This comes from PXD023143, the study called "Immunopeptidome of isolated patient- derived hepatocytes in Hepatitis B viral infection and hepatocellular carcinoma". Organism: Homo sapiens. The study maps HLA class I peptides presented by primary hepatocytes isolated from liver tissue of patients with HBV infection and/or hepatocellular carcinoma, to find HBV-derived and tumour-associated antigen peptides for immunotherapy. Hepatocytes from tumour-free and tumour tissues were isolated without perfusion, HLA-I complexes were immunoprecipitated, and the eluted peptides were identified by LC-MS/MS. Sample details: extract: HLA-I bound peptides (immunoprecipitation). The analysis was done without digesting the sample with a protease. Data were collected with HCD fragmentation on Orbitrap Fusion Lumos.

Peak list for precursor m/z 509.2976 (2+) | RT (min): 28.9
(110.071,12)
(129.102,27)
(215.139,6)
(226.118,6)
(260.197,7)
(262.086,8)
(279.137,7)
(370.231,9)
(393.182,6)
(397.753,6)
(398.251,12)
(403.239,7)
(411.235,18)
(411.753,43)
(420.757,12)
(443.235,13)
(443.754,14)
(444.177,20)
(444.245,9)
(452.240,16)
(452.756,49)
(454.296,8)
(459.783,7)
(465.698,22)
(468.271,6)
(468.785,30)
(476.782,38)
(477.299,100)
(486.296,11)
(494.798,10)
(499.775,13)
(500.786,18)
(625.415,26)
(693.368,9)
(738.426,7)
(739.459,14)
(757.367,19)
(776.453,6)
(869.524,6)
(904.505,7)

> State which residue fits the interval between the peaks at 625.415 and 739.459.
The gap amounts to 114.044; the matching residue is asparagine (N) at residue mass 114.043.

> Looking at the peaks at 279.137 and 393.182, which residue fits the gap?
The step is 114.045; asparagine (N) has residue mass 114.043 and matches it.

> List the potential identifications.
LQRVKNM[Oxidation]L [99%]

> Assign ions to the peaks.
y2-CH4SO 215.14 | y2 279.14 | b6 2+ 370.23 | y3 393.18 | b3 398.25 | y7-CH4SO 2+ 420.76 | b7 2+ 443.75 | y7-NH3 2+ 444.25 | y7 2+ 452.76 | parent-CH4SO 2+ 477.30 | parent-NH3 2+ 500.79 | b5 625.42 | b6 739.46 | y6 776.45 | y7 904.51

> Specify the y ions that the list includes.
y2, y3, y6 and y7.

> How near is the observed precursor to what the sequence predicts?
Theoretical m/z 509.2973; mass error +0.6 ppm.

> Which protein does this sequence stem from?
UDP-glucuronosyltransferase 1A1 (UGT1A1, P22309), residues 207 to 214 (not unique: other genes encoding it, 2).

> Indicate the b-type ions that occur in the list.
b3, b5, b6 and b7.